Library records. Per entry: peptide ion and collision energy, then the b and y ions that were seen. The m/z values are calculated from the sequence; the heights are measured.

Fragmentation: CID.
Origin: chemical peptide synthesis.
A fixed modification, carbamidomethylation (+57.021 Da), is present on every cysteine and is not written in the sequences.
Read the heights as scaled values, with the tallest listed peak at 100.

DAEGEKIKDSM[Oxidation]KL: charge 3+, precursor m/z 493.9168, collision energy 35
187.0713 12 b2
260.1969 3 y2
316.1139 4 b3
369.1967 3 y6^2
372.1821 2 b7^2
373.1354 1 b4
407.2323 2 y3
425.7388 27 y7^2
436.2296 9 b8^2
502.1780 2 b5
554.3076 3 y9^2
582.8183 83 y10^2
609.2913 12 y5
610.7768 5 b11^2
630.2729 2 b6
647.3396 100 y11^2
674.8243 31 b12^2
682.8582 3 y12^2
737.3862 2 y6
743.3570 4 b7
850.4703 1 y7

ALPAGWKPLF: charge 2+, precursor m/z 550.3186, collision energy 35
353.2183 1 b4
376.2231 2 y3
410.2398 1 b5
458.2580 100 y8^2
504.3181 1 y4
596.3191 2 b6
690.3973 1 y5
724.4141 1 b7
747.4188 3 y6
915.5087 3 y8
934.5509 1 b9

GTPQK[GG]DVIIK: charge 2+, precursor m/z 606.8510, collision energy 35
260.1969 3 y2
373.2809 2 y3
472.3493 2 y4
527.8164 100 y8^2
578.3402 4 y9^2
587.3763 2 y5
741.3526 1 b6
829.5142 2 y6
840.4210 1 b7
953.5051 4 b8
1054.6255 2 y8
1066.5891 3 b9